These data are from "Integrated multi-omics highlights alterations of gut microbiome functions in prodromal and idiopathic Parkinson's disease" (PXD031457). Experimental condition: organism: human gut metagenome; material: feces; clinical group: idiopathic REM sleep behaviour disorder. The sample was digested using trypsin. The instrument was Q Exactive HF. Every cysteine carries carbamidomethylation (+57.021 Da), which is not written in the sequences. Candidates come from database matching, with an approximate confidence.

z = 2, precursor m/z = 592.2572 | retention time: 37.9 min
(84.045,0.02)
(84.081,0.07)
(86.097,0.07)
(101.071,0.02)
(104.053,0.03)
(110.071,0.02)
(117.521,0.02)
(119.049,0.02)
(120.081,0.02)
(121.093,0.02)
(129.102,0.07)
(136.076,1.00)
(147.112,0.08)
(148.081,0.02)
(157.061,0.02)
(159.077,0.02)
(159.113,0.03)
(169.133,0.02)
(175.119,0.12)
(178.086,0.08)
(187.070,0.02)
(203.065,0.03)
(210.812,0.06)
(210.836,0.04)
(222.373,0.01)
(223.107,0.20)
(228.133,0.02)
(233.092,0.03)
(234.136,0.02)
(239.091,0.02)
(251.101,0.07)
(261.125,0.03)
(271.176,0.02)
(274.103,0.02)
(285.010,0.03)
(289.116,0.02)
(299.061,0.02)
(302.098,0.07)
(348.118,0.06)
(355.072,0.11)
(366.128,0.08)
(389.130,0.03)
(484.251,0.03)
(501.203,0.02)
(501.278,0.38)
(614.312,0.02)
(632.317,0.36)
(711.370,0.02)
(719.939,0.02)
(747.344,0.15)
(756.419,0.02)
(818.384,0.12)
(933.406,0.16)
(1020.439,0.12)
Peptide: YSDADMPASAR [99%]
Modified residues: none
Elemental formula: C48H74N14O19S
Explained intensity: 74%
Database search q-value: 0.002
Measured neutral mass: 1182.500 Da
Peptide ends: one end was not made by the enzyme
Marked peaks: 104.053 [immonium M] | 136.076 [immonium Y] | 159.077 [internal-AS] | 175.119 [y(1)] | 187.070 [internal-DA] | 203.065 [internal-SD] | 223.107 [a(2)] | 233.092 [b(2)-H2O] | 251.101 [b(2)] | 274.103 [internal-SDA] | 302.098 [internal-DAD] | 348.118 [b(3)-H2O] | 366.128 [b(3)] | 389.130 [internal-SDAD] | 484.251 [y(5)-NH3] | 501.278 [y(5)] | 614.312 [y(6)-H2O] | 632.317 [y(6)] | 747.344 [y(7)] | 818.384 [y(8)] | 933.406 [y(9)] | 1020.439 [y(10)]